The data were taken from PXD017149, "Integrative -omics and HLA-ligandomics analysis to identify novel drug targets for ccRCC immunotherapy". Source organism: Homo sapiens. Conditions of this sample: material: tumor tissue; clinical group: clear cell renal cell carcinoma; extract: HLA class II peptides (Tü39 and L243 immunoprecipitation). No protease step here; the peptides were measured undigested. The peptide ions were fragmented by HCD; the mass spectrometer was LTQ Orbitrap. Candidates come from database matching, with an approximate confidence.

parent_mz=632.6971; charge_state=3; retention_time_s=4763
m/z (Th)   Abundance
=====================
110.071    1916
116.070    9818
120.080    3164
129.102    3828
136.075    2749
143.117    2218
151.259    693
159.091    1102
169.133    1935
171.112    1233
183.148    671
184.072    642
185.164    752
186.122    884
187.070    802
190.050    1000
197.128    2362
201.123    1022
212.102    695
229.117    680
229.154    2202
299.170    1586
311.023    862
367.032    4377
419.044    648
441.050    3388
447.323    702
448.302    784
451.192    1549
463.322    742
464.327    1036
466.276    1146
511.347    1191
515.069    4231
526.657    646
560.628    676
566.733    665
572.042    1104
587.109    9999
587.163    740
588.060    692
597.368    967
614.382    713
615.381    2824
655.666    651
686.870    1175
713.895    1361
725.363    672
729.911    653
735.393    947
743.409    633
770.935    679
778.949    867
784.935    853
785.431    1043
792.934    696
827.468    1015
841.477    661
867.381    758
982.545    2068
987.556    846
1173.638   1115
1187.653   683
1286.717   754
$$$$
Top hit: GLQIWRVEKFDLVPVP
Reliability: secure
Molecular formula: C91H142N22O22 | Share of listed intensity explained: 26% | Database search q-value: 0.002 | Precursor neutral mass: 1895.069 Da
Fragment matches: y1 = 116.070, imm(F) = 120.080, a2 = 143.117, imm(W) = 159.091, b2 = 171.112, y2-H2O = 197.128, b3 = 299.170, b11++ = 686.870, b12++ = 743.409, b14++ = 841.477, b8 = 982.545